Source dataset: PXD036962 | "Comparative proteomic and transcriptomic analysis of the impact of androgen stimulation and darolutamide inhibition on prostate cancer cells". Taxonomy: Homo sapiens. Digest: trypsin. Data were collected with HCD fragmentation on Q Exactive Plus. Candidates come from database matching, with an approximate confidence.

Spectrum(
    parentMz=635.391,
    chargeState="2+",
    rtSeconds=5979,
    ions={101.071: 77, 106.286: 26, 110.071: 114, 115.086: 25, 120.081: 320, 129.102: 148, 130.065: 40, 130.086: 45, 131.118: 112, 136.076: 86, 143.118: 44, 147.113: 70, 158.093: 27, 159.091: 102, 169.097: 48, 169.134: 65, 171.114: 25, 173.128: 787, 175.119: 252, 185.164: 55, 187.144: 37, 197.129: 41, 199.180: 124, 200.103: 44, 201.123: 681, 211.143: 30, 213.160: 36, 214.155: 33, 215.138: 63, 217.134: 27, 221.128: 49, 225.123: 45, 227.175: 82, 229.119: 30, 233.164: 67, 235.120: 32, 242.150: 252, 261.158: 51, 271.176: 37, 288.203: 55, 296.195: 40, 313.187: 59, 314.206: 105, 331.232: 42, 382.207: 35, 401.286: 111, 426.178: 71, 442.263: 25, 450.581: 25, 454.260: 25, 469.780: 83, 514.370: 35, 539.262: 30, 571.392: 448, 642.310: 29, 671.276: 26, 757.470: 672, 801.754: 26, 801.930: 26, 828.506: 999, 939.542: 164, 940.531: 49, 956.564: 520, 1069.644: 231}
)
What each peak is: y1 at 175.12, y2 at 288.20, y3 at 401.29, y4 at 514.37, y5 at 571.39, y6 at 757.47, y7 at 828.51, y8 at 956.56, y9 at 1069.64, b2 at 201.12, b3 at 314.21, b4 at 442.26, y1-NH3 at 158.09, y2-NH3 at 271.18, y8-NH3 at 939.54, b3-H2O at 296.20, a2 at 173.13, internal GL-CO at 143.12, internal GL at 171.11, internal LL-CO at 199.18, internal QA at 200.10, internal LQ-CO at 214.16, internal LL at 227.18, internal LQ at 242.15, internal LQA at 313.19, immonium Q at 101.07, immonium W at 159.09
Match: SLLQAWGLILR
Confidence: 99%
Intensity explained: 74%
Backbone bonds with an ion: 9 of 10
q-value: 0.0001
Source protein: Midasin (MDN1, Q9NU22)
Location: 2860-2870
Taxon: Homo sapiens
Order not fixed by the main ion series: S1-L2